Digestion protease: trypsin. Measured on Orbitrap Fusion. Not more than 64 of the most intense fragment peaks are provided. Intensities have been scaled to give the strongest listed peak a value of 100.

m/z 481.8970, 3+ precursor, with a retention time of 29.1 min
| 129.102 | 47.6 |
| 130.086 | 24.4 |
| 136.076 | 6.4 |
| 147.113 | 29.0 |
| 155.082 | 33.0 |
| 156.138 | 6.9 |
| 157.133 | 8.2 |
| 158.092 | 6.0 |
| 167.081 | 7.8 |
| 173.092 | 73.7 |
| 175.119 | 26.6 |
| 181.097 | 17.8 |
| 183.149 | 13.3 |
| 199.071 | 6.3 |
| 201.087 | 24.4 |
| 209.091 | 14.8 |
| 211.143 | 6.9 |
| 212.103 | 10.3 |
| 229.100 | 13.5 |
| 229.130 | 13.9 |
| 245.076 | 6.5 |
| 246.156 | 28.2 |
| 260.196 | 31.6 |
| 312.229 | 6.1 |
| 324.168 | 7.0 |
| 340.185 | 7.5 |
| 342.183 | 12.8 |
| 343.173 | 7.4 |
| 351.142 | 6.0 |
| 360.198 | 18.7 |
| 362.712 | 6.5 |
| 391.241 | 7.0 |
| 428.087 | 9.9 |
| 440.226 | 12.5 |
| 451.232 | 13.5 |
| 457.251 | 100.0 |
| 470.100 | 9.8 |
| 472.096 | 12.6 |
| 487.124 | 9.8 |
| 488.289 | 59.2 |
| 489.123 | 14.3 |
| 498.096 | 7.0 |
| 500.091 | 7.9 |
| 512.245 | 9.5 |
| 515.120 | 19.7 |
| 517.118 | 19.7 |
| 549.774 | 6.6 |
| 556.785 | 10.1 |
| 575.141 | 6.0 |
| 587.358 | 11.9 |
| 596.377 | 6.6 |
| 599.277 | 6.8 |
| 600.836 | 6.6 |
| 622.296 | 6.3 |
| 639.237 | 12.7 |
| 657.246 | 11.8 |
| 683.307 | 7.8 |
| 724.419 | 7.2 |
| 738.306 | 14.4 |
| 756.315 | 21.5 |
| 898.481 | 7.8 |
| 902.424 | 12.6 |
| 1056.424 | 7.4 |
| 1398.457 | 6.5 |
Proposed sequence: AEEDTSSHVPMLK
Assignment confidence: secure, 99%
PTMs: none | Formula: C60H98N16O23S | Bonds covered: 8 of 12 | Precursor neutral mass: 1442.669 Da | Order taken from the database: A1-E2, E3-T5
Fragment ions:
129.102	y1-H2O
130.086	y1-NH3
147.113	y1
173.092	a2
201.087	b2
260.196	y2
324.168	int SHV
342.183	int PML
362.712	y6 2+
391.241	y3
488.289	y4
587.358	y5
622.296	y11 2+
724.419	y6
898.481	y8